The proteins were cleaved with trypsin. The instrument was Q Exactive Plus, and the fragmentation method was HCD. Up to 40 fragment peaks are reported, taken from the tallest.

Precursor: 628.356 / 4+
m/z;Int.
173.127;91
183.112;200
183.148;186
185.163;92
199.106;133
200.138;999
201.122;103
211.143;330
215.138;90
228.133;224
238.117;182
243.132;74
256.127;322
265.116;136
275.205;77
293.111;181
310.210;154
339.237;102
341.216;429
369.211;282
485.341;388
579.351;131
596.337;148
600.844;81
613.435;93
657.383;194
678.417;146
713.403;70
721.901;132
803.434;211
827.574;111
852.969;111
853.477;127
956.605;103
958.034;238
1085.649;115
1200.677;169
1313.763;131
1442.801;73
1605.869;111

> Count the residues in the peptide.
Number of residues: 22.

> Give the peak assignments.
y2 +KK = 275.205 | y4 +PL = 485.341 | y5 +K = 613.435 | y7 +TL = 827.574 | y8 +E = 956.605 | y9 +E = 1085.649 | y10 +D = 1200.677 | y10++ = 600.844 | y11 +L = 1313.763 | y11++ = 657.383 | y12 +E = 1442.801 | y12++ = 721.901 | y13 +Y = 1605.869 | y13++ = 803.434 | y14++ +V = 852.969 | y16++ +PL = 958.034 | b2 +NI = 228.133 | b6 = 596.337 | a2 = 200.138 | internal IP-CO = 183.148 | internal PT = 199.106 | internal IP = 211.143 | internal TL = 215.138 | internal PTG-H2O = 238.117 | internal EL = 243.132 | internal PTG = 256.127 | internal YE-CO = 265.116 | internal YE = 293.111 | internal PLV = 310.210 | internal LKP = 339.237 | internal IPTG = 369.211 | internal PTGIPL = 579.351 | y14++ iso1 = 853.477

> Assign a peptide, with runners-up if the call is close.
NIPTGIPLVYELDEETLKPLKK [0.99]

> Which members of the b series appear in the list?
b2 and b6.

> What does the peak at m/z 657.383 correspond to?
Peak m/z 657.383 -> y11++: the last 11 residues (LDEETLKPLKK), charge 2+.

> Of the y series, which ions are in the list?
y2, y4, y5, y7, y8, y9, y10, y11, y12, y13, y14 and y16.

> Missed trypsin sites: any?
Uncut after K21; total 1.